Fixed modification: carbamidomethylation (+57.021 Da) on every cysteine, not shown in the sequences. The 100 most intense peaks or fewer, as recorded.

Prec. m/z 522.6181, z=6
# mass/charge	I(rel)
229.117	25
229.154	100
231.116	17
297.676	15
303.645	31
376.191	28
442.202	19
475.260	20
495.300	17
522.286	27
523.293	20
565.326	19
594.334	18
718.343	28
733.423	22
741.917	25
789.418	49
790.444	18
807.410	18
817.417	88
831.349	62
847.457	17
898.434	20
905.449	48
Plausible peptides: {"IVVMDKGHMVQQANPTELLRHPATAFVK": 0.60, "other": 0.40}
Fragment annotation:
229.154 → y2-NH3
442.202 → int(QQAN)
565.326 → y5
733.423 → y7
741.917 → y13(2+)
790.444 → y14(2+)
847.457 → y15(2+)

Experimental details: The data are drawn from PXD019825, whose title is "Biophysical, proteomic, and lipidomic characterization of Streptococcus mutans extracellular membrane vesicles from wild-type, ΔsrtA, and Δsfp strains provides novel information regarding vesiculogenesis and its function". The sample is from Streptococcus mutans serotype C. Sample conditions: material: cytoplasmic membrane; medium: Terleckyj defined medium; genotype: srtA deletion. Protease: trypsin. MS used: Q Exactive HF.